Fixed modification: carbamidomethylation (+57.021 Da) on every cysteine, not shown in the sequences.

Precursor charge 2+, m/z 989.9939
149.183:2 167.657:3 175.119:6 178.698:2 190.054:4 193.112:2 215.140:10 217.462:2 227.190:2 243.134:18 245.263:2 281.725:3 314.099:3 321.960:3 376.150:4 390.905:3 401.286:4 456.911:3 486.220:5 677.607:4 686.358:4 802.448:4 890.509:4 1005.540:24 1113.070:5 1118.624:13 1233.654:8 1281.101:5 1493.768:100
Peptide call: LEENPYDLDAW(diox)SILIR (0.85)
Elemental formula: C89H135N21O30
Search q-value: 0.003
Protein: Cleavage stimulation factor subunit 3 (Cstf3, Q99LI7)
Protein positions: 25-40
Precursor neutral mass: 1977.973 Da
Order taken from the database: L1-E2, E3-N4, P5-Y6, A10-I13
Fragment assignments:
- y1+, 175.119
- a2+, 215.140
- b2+, 243.134
- PYD internal, 376.150
- y3+, 401.286
- b4+, 486.220
- y6-NH3+, 802.448
- y7+, 890.509
- y8+, 1005.540
- y9+, 1118.624
- y10+, 1233.654
- y12+, 1493.768

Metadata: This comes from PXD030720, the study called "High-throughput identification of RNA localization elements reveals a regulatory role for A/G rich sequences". Origin (species): Mus musculus. Experimental condition: material: RNA pull-down eluate from differentiated neuronal cell lysate; extract: desthiobiotinylated RNA affinity purification. Digestion of the proteins employed trypsin. Spectra were acquired on Q Exactive HF. Fragment peaks have been charge-reduced to 1+ wherever their charge could be determined.